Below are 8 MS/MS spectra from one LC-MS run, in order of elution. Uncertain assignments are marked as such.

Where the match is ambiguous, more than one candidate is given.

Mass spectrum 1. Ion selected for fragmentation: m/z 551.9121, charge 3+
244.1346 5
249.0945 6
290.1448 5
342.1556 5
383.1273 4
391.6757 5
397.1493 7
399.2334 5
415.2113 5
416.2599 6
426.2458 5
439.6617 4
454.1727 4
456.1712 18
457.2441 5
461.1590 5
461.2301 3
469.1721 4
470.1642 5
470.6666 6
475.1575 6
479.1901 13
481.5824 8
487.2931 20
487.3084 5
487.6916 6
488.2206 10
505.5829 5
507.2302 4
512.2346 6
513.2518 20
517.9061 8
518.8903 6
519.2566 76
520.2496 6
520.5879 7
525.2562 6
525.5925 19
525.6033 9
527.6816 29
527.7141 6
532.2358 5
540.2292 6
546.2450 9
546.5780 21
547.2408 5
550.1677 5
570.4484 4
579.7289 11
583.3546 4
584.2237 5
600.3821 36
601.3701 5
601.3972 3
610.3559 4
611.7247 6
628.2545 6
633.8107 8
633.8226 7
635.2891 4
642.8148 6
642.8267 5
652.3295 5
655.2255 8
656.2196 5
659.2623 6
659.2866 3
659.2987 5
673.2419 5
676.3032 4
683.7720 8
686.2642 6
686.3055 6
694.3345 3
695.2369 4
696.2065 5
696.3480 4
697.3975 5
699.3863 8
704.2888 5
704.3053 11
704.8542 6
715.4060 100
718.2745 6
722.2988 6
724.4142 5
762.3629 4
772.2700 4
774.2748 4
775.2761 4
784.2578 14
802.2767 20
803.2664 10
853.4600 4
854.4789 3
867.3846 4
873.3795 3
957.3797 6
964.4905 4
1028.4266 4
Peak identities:
416.2599: y3
487.2931: y4
600.3821: y5
715.4060: y6
673.2419: b5
802.2767: b6
470.1642: b7++
527.6816: b8++
584.2237: b9++
683.7720: b11++
399.2334: y3-NH3
583.3546: y5-NH3
697.3975: y6-H2O
964.4905: y8-NH3
642.8148: y11-H3PO4++
488.2206: b4-H3PO4
655.2255: b5-H2O
704.3053: b6-H3PO4
784.2578: b6-H2O
461.1590: b7-H2O++
774.2748: a6
519.2566: precursor-H3PO4+++
546.2450: precursor-NH3+++
Proposed sequence: DRS[Phospho]FSEHDLAQLR, very likely, 90% or DRSFS[Phospho]EHDLAQLR, long shot, 5%
Cleavages seen: 7 of 12
Residues the ladder does not order: D1-S5, L12-R13

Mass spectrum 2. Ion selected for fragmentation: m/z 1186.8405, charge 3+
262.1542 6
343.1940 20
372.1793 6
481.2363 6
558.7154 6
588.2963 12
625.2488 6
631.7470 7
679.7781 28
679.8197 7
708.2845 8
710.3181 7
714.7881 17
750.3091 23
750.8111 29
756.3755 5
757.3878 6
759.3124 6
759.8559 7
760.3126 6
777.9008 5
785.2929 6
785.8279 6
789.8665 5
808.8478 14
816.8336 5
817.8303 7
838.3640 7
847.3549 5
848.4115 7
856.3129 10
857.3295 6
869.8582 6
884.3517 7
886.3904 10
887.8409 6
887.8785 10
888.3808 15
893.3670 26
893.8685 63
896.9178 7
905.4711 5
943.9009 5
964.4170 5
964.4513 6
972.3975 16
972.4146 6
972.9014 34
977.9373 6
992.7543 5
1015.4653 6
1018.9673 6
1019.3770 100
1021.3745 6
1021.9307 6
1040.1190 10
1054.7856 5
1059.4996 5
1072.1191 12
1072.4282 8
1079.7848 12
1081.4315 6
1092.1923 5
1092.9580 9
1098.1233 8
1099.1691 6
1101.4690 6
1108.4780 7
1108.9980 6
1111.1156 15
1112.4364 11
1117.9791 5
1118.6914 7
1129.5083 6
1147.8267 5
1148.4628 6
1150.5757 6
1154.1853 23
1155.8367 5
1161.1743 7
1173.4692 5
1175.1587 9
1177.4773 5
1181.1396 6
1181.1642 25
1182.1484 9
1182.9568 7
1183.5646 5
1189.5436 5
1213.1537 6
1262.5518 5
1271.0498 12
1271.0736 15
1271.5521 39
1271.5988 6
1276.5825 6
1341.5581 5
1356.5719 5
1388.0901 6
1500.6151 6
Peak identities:
262.1542: y2
886.3904: y8
1101.4690: y10
679.7781: y12++
785.2929: b7
856.3129: b8
1019.3770: b9
558.7154: b10++
759.3124: b15++
808.8478: b16++
887.8785: b18++
1021.9307: b21++
1341.5581: y12-NH3
884.3517: y17-NH3++
714.7881: b14-H2O++
1500.6151: b15-NH3
710.3181: b15-H3PO4++
750.3091: b15-H2O++
750.8111: b15-NH3++
759.8559: b16-H3PO4++
1154.1853: precursor-H3PO4+++
1181.1642: precursor-NH3+++
888.3808: b18++ 13C
Proposed sequence: RSSS[Phospho]DTAAYPAGTTAVGTPGNGTPC[Carbamidomethyl]SQDTSFSSSR, long shot, 25% or RSS[Phospho]SDTAAYPAGTTAVGTPGNGTPC[Carbamidomethyl]SQDTSFSSSR, long shot, 20% or RS[Phospho]SSDTAAYPAGTTAVGTPGNGTPC[Carbamidomethyl]SQDTSFSSSR, long shot, 20% or RSSSDT[Phospho]AAYPAGTTAVGTPGNGTPC[Carbamidomethyl]SQDTSFSSSR, long shot, 15% or other, long shot, 20%

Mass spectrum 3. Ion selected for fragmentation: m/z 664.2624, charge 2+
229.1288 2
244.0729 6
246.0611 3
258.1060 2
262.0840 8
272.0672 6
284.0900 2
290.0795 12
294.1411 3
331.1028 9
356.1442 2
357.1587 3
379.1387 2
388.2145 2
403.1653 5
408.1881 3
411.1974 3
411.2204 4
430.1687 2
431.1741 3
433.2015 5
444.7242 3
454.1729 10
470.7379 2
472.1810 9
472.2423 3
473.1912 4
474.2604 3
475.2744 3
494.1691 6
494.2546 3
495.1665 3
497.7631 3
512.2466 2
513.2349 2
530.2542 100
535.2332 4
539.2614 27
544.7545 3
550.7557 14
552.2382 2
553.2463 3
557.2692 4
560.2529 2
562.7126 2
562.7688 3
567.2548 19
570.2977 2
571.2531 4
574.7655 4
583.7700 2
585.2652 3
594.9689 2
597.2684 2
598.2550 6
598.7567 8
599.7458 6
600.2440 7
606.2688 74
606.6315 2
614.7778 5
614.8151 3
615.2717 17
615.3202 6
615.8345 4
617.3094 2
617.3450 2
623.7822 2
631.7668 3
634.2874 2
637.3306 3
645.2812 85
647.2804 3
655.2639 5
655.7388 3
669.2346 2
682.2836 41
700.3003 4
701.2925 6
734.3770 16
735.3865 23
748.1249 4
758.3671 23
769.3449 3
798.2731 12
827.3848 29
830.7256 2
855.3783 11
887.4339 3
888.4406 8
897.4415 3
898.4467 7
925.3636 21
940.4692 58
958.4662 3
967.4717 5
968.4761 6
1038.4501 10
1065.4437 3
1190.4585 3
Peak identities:
433.2015: y3
530.2542: y4
645.2812: y5
758.3671: y6
925.3636: y7
1038.4501: y8
599.7458: y9++
290.0795: b2
403.1653: b3
798.2731: b6
512.2466: y4-H2O
513.2349: y4-NH3
827.3848: y7-H3PO4
940.4692: y8-H3PO4
470.7379: y8-H3PO4++
550.7557: y9-H3PO4++
272.0672: b2-H2O
472.1810: b4-H3PO4
585.2652: b5-H3PO4
700.3003: b6-H3PO4
262.0840: a2
615.2717: precursor-H3PO4++
655.2639: precursor-H2O++
356.1442: internal PEE
600.2440: y9++ 13C
Proposed sequence: EC[Carbamidomethyl]LS[Phospho]LDPEER, near certain, 99%
Cleavages seen: 7 of 9
Residues the ladder does not order: E8-R10

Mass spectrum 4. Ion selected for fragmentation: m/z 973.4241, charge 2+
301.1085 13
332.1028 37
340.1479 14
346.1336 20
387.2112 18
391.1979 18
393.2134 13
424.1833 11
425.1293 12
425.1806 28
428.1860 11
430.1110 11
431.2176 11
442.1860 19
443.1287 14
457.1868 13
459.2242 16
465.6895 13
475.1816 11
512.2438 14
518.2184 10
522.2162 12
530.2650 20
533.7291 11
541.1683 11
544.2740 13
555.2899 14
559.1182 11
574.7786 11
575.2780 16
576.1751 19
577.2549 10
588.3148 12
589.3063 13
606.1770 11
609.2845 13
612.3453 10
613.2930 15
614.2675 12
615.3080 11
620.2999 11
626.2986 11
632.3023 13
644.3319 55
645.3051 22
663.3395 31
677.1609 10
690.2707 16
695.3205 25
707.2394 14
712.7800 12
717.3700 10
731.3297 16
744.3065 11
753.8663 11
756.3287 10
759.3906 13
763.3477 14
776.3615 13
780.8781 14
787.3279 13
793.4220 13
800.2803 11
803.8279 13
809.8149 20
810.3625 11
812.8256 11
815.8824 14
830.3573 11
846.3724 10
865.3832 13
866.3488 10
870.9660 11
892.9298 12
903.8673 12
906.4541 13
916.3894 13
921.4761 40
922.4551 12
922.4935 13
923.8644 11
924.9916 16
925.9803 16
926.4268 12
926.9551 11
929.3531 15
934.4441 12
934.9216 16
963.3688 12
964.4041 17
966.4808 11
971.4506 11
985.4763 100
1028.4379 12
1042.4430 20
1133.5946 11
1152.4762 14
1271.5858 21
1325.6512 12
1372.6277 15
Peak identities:
391.1979: y3
644.3319: y6
985.4763: y9
1152.4762: y10
744.3065: y13++
346.1336: b4
459.2242: b5
530.2650: b6
921.4761: y9-CH4SO
609.2845: y11-H3PO4++
695.3205: y13-H3PO4++
442.1860: b5-NH3
512.2438: b6-H2O
613.2930: b7-H2O
614.2675: b7-NH3
776.3615: b8-H2O
964.4041: precursor-H2O++
Proposed sequence: SNSGLATYS[Phospho]PPM[Oxidation]GPVSER, very likely, 90%
Cleavages seen: 7 of 17
Residues the ladder does not order: S1-G4, T7-Y8, P10-M12, G13-V15, S16-R18

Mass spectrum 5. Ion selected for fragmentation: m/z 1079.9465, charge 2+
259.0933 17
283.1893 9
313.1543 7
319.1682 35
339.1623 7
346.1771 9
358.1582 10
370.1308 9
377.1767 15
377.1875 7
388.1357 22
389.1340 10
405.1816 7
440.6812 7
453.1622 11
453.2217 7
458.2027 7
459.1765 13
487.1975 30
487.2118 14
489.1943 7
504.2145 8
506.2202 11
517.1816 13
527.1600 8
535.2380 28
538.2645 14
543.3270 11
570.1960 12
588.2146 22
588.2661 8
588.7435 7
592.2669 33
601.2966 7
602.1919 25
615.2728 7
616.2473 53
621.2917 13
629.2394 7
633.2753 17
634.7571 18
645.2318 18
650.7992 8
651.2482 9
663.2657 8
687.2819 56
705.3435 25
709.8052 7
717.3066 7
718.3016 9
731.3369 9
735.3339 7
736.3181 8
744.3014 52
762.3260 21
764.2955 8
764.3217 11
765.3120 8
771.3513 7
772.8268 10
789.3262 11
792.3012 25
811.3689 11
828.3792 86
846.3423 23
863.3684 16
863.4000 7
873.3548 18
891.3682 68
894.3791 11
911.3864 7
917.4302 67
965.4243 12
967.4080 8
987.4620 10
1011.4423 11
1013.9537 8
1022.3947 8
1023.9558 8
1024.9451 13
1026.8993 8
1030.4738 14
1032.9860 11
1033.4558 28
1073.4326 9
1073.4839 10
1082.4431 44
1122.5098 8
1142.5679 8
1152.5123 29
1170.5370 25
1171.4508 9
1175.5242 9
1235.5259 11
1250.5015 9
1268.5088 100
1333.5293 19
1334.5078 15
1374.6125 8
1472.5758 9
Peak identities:
319.1682: y3
535.2380: y5
592.2669: y6
705.3435: y7
917.4302: y9
1171.4508: y11
1268.5088: y12
634.7571: y12++
1472.5758: y14
358.1582: b3
487.1975: b4
616.2473: b5
687.2819: b6
744.3014: b7
891.3682: b8
1073.4839: y11-H3PO4
1170.5370: y12-H3PO4
1250.5015: y12-H2O
1374.6125: y14-H3PO4
873.3548: b8-H2O
863.3684: a8
388.1357: internal EEE
Proposed sequence: VEEEEAGFPSS[Phospho]PDLGSEGSR, very likely, 90% or VEEEEAGFPS[Phospho]SPDLGSEGSR, long shot, 10%
Cleavages seen: 12 of 19
Residues the ladder does not order: V1-E3, S10-S11, P12-D13, S16-E17, G18-R20

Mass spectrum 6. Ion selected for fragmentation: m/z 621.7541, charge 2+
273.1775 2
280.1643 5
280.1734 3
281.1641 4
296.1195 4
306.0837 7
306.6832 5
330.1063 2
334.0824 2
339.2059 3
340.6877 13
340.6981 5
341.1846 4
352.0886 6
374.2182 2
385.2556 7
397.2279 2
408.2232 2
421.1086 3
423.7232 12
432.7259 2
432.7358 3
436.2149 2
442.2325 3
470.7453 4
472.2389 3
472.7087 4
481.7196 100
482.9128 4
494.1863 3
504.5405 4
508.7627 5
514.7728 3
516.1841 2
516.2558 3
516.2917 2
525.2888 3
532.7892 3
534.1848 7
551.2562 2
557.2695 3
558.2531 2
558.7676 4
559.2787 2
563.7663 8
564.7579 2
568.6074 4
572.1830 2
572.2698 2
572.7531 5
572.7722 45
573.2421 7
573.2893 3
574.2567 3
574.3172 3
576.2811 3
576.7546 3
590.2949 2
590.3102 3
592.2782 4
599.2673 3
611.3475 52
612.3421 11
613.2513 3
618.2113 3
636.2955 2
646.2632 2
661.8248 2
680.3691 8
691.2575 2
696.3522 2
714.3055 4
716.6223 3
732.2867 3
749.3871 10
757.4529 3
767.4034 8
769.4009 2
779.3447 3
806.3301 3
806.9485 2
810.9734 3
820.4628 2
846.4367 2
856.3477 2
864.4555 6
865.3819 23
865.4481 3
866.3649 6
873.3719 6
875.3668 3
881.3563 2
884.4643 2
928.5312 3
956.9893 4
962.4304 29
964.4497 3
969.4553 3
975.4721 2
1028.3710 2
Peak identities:
385.2556: y3
611.3475: y5
865.3819: y7
962.4304: y8
481.7196: y8++
680.3691: y6-H3PO4
340.6877: y6-H3PO4++
767.4034: y7-H3PO4
864.4555: y8-H3PO4
432.7358: y8-H3PO4++
472.7087: y8-H2O++
280.1643: b3-H3PO4
873.3719: b8-H3PO4
572.7722: precursor-H3PO4++
613.2513: precursor-NH3++
352.0886: internal PSS[Phospho]
Proposed sequence: S[Phospho]LPSS[Phospho]PELPR, near certain, 98%
Cleavages seen: 4 of 9
Residues the ladder does not order: S1-L2, S4-S5, P6-E7, L8-R10

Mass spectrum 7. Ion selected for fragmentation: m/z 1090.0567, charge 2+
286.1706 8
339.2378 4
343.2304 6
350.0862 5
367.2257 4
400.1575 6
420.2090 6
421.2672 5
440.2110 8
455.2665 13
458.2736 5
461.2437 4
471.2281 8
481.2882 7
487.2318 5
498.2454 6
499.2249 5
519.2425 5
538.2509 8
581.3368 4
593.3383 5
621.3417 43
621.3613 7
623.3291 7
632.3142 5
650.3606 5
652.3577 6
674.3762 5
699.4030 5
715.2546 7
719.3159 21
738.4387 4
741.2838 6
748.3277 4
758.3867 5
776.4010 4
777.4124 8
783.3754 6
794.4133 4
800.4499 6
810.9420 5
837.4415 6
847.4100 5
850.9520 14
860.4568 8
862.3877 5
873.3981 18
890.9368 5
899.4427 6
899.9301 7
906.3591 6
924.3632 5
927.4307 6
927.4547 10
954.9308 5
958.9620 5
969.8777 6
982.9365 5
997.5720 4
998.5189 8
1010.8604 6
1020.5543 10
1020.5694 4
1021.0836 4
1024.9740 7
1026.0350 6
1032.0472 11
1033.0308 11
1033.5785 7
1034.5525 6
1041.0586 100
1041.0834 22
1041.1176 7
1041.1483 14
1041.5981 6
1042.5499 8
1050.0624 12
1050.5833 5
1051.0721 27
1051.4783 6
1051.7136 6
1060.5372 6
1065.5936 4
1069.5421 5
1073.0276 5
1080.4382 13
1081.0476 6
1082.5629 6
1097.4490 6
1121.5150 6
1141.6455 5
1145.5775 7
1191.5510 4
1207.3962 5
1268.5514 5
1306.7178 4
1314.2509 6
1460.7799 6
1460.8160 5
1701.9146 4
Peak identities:
461.2437: y4
1306.7178: y12
1460.7799: y14
455.2665: b4
719.3159: b6
873.3981: b8
1024.9740: y19-NH3++
621.3417: b6-H3PO4
1121.5150: b11-NH3
810.9420: b16-H3PO4++
958.9620: b18-NH3++
1041.0586: precursor-H3PO4++
1081.0476: precursor-H2O++
Proposed sequence: LQGRPS[Phospho]PGPPAPEQLLSQAR, toss-up, 60% or other, toss-up, 40%

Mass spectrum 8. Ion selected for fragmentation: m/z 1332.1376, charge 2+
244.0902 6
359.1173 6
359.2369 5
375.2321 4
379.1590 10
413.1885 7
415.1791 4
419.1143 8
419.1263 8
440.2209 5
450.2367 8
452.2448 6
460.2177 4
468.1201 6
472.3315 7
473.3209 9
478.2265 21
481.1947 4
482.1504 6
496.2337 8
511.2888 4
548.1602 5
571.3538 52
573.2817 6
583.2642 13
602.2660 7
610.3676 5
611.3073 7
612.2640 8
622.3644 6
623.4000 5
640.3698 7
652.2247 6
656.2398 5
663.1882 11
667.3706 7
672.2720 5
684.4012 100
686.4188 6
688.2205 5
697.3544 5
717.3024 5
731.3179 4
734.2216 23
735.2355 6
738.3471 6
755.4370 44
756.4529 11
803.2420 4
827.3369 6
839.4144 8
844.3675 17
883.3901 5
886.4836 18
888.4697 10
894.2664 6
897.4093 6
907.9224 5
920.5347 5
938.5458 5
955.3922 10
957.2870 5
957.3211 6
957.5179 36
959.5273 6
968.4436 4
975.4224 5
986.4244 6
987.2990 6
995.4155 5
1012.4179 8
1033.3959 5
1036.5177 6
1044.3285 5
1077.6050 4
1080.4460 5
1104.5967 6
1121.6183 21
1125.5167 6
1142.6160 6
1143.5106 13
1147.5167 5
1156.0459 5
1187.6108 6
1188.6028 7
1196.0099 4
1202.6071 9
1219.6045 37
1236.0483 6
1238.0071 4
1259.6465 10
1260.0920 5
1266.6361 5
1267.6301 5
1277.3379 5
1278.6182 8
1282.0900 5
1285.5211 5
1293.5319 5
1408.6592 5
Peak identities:
375.2321: y3
571.3538: y5
738.3471: y6
839.4144: y7
1219.6045: y11
1267.6301: y24++
415.1791: b4
844.3675: b8
1143.5106: b11
640.3698: y6-H3PO4
1121.6183: y11-H3PO4
496.2337: b5-H2O
583.2642: b6-H2O
827.3369: b8-NH3
955.3922: b9-H2O
1012.4179: b10-H2O
1125.5167: b11-H2O
Proposed sequence: EPTSVSENEGISTIPSPVTS[Phospho]PVLSR, very likely, 90%
Cleavages seen: 9 of 24
Residues the ladder does not order: P2-S4, V5-N8, E9-I11, S12-I14, P15-V18, P21-V22, L23-R25

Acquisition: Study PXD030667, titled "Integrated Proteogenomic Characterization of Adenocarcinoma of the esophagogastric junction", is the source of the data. Taxon: Homo sapiens. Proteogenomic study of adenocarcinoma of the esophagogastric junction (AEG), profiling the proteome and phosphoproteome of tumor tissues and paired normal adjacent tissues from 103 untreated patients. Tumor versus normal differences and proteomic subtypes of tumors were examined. The digesting enzyme was trypsin. Acquisition instrument: autoflex.